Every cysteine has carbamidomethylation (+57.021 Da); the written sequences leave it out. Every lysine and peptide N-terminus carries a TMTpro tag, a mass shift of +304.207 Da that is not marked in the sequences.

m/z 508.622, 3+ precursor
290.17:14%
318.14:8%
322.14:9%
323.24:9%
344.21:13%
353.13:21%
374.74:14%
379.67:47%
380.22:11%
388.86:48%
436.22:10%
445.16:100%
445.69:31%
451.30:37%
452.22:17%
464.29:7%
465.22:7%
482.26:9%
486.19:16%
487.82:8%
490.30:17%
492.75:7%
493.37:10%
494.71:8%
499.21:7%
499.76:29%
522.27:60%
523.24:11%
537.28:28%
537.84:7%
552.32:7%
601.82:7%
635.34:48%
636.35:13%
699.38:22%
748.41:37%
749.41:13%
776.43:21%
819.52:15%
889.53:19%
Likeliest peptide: ANNTALIAEFR
How sure: near certain
Modified residues: only the fixed ones; Elemental formula: C61[13C]7H111N17[15N]2O20; Theoretical neutral mass: 1522.8428 Da; Intensity explained: 69%; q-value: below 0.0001; Source protein: chitinase (KY5_0974, A0A291Q306); Location: 542-552; Species: Streptomyces formicae; Measured neutral mass: 1522.844 Da; Residues the ladder does not order: A1-N2, N3-T4, F10-R11
Annotation: 322.14 = y2; 451.30 = y3; 522.27 = y4; 635.34 = y5; 318.14 = y5^2+; 748.41 = y6; 374.74 = y6^2+; 819.52 = y7; 490.30 = b2; 776.43 = b5; 388.86 = b5^2+; 889.53 = b6; 445.16 = b6^2+; 537.28 = b8^2+; 601.82 = b9^2+; 379.67 = b5-H2O^2+; 436.22 = b6-H2O^2+; 492.75 = b7-H2O^2+; 523.24 = y4 M+1; 636.35 = y5 M+1; 749.41 = y6 M+1

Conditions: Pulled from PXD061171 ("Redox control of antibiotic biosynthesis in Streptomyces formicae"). Species of origin: Streptomyces formicae. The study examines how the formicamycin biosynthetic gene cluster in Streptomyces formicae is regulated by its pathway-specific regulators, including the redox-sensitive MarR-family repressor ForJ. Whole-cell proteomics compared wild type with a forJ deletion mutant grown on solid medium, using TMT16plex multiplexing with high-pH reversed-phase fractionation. Conditions of this sample: material: whole-cell biomass; medium: SFM agar; time: 5 days growth. Protein digestion was performed with trypsin. Mass spectrometer Orbitrap Eclipse, fragmentation CID. Fragment tolerance: 0.5 m/z.